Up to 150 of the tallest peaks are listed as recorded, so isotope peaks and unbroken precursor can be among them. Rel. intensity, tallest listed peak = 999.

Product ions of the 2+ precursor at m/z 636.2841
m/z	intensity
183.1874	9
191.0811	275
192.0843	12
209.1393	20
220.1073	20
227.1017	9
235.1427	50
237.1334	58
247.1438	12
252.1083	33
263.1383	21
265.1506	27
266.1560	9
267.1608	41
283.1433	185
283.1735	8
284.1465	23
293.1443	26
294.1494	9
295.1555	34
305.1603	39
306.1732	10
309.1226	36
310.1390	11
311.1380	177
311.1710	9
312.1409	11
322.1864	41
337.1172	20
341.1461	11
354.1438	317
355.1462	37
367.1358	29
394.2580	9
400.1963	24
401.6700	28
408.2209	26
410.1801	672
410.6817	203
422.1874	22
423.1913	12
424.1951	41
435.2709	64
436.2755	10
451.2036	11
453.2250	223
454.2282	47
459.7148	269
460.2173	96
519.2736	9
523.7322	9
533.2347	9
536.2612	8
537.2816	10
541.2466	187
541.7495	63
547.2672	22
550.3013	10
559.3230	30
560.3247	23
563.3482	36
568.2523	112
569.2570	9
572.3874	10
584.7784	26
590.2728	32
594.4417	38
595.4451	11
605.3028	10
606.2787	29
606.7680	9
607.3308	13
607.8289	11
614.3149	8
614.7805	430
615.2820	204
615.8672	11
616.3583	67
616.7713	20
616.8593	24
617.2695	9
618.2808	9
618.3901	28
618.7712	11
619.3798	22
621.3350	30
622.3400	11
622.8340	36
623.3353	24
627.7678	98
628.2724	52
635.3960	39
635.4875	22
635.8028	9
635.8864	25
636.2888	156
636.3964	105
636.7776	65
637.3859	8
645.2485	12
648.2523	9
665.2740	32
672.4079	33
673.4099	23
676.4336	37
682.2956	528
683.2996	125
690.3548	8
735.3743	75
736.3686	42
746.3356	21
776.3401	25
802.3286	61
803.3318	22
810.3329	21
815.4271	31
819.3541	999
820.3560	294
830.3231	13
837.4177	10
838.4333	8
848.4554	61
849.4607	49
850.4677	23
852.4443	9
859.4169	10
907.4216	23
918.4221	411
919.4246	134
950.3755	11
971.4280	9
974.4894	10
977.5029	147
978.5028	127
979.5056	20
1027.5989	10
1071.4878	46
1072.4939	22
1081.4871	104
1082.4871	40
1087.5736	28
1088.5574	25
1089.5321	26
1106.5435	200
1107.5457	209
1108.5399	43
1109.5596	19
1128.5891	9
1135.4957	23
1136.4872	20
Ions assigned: 322.1864 is y2 +FR, 453.2250 is y3 +M, 568.2523 is y4 +D, 682.2956 is y5 +N, 918.4221 is y7 +VH, 459.7148 is y7++, 1081.4871 is y8 +Y, 541.2466 is y8++, 191.0811 is b1 +(+43.01)-F, 354.1438 is b2 +Y, 590.2728 is b4 +VH, 950.3755 is b7 +NDM, 305.1603 is y2-NH3, 665.2740 is y5-NH3, 401.6700 is y6-NH3++, 451.2036 is y7-NH3++, 627.7678 is precursor-NH3++, 209.1393 is int. VH-CO, 235.1427 is int. YV-CO, 237.1334 is int. VH, 252.1083 is int. HN, 263.1383 is int. YV, 367.1358 is int. HND, 400.1963 is int. YVH, 192.0843 is b1 isotope, 355.1462 is b2 isotope, 454.2282 is y3 isotope, 460.2173 is y7++ isotope, 541.7495 is y8++ isotope, 569.2570 is y4 isotope, 628.2724 is precursor-NH3++ isotope, 683.2996 is y5 isotope, 919.4246 is y7 isotope, 1082.4871 is y8 isotope
Proposed peptides:
- (+43.01)-FYVHNDMFR, 0.99
Mods: carbamylation on the N-terminus | Calculated mass: 1270.5553 Da | Error: -1.3 ppm | Taxon: Homo sapiens | Precursor neutral mass: 1270.554 Da

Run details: Sampled organism(s): Homo sapiens. The study examines how HER2-positive BT-474 breast cancer cells respond to the kinase inhibitor lapatinib and how kinome reprogramming and signalling rewiring arise in an established lapatinib-resistant cell line model. Proteome, kinome and phosphoproteome were profiled by mass spectrometry in three biological replicates. Experimental condition: strain: BT-474; material: cultured breast cancer cells; extract: full proteome, hydrophilic strong anion exchange fractionation; fraction: 17. Cleaved with trypsin. Acquired with HCD fragmentation.